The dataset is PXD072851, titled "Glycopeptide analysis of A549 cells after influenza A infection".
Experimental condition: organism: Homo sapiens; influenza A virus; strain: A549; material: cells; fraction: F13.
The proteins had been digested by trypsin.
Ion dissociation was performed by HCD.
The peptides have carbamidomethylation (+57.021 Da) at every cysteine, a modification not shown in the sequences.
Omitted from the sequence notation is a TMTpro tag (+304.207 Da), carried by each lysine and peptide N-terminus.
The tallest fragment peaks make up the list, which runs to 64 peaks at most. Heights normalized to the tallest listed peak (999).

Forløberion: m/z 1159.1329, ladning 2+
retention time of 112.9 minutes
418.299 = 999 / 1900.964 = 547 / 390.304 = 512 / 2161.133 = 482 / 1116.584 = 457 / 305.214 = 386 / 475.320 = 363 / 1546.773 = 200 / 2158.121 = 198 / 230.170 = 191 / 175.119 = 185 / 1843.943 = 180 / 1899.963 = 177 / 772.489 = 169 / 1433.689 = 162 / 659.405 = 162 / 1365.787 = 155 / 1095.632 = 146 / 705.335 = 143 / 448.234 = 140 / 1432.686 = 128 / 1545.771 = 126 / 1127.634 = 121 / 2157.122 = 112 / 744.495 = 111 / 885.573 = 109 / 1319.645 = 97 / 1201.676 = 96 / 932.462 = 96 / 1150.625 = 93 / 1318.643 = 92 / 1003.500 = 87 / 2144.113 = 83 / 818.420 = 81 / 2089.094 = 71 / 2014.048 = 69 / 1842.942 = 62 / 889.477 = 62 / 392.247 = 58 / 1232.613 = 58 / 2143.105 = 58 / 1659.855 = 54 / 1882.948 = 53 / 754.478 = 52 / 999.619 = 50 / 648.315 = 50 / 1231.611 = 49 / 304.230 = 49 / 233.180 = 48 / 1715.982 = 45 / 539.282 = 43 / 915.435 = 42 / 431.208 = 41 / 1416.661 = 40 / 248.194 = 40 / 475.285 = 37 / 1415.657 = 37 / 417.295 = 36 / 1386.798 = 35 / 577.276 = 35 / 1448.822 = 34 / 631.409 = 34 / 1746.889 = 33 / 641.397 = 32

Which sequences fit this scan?
IGPSILNSDLANLGAECLR
Match confidence: very strong
Competing matches: none

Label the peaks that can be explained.
y1 175.119
y3 448.234
y4 577.276
y5 648.315
y6 705.335
y7 818.420
y8 932.462
y9 1003.500
y10 1116.584
y11 1231.611
y12 1318.643
y13 1432.686
y14 1545.771
y17 1842.942
y18 1899.963
b1 418.299
b2 475.320
b4 659.405
b5 772.489
b6 885.573
b7 999.619
b9 1201.676
y3-NH3 431.208
y8-NH3 915.435
y13-NH3 1415.657
y18-NH3 1882.948
b4-H2O 641.397
b5-H2O 754.478
a1 390.304
a4 631.409
a5 744.495
p-NH3(2+) 1150.625
cleaved tag 305.214
y11+i 1232.613
y12+i 1319.645
y13-NH3+i 1416.661
y13+i 1433.689
y14+i 1546.773

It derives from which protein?
Ribulose-phosphate 3-epimerase (RPE, Q96AT9, Homo sapiens), residues 7 to 25.

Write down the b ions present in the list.
b1, b2, b4, b5, b6, b7 and b9.

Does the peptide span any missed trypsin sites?
Missed cleavages: none.